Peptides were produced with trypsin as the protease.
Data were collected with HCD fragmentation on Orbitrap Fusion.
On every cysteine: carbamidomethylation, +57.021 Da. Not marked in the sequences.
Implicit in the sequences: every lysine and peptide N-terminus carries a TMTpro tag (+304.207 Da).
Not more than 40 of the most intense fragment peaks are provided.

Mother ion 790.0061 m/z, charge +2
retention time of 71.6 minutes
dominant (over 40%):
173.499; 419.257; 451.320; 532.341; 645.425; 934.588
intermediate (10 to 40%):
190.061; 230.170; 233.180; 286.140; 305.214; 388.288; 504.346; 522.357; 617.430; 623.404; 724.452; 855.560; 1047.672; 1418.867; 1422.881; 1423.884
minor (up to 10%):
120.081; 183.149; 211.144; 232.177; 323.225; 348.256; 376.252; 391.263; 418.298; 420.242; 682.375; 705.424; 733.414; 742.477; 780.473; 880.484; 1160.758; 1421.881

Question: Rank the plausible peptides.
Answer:
  NILPITTAK	0.99

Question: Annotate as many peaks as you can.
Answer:
internal LP-CO: 183.149
internal LP: 211.144
whole tag: 305.214
a1: 391.263
b1: 419.257
y1: 451.320
a2: 504.346
y2: 522.357
b2: 532.341
a3: 617.430
y3: 623.404
b3: 645.425
y4: 724.452
b4: 742.477
b5: 855.560
y6: 934.588
y7: 1047.672
y8: 1160.758